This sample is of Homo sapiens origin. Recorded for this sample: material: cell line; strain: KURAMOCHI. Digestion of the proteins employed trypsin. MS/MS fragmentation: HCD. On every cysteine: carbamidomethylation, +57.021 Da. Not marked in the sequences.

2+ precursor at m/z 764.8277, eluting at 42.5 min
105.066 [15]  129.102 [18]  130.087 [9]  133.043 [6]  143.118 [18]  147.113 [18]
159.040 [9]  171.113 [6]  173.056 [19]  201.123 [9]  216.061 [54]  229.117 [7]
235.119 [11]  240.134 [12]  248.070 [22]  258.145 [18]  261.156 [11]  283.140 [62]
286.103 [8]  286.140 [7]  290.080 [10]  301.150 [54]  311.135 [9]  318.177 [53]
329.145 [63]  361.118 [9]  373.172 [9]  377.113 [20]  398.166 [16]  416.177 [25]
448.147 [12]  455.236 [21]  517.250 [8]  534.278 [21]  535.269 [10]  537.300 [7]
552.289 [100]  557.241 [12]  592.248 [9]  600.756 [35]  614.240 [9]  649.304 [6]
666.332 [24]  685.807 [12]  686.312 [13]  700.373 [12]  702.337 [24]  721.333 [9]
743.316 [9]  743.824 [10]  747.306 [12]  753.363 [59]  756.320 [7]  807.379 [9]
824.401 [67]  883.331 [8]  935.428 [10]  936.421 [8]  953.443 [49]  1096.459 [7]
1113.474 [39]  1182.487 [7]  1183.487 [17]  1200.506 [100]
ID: [+43.0058]-DGISCEASNPHGNK
Assignment confidence: high
Modifications: carbamylation on the N-terminus; Molecular formula: C59H93N21O25S; Monoisotopic mass: 1527.6372 Da; Mass error: +2.4 ppm; Protein: Basal cell adhesion molecule (BCAM, P50895); Residues: 518-531; Precursor neutral mass: 1527.641 Da
Peak annotations: y11 = 1200.51; y5 = 552.29; y8 = 824.40; b3 = 329.15; y7 = 753.36; b2 = 216.06; a3 = 301.15; y3 = 318.18; y9 = 953.44; y10 = 1113.47; y11 2+ = 600.76; b4 = 416.18; y6 = 666.33; internal-SC = 248.07; y4 = 455.24; internal-SCE = 377.11; internal-GI-CO = 143.12; y1-H2O = 129.10; y1 = 147.11; internal-GIS = 258.15; y11-NH3 = 1183.49; b4-H2O = 398.17; y13 2+ 13C = 686.31; internal-SCEA = 448.15; y13 2+ = 685.81; y10 2+ = 557.24; internal-GIS-H2O = 240.13; y2 = 261.16; internal-PH = 235.12; y9-H2O = 935.43; internal-CE = 290.08; b1 = 159.04; internal-CEA = 361.12; y1-NH3 = 130.09; internal-IS = 201.12; y8-NH3 = 807.38; y11-NH3 2+ = 592.25; b3-H2O = 311.14; y9-NH3 = 936.42; prec-NH3 2+ = 756.32; y11-H2O = 1182.49; immonium C(cam) = 133.04; internal-GI = 171.11; y6-NH3 = 649.30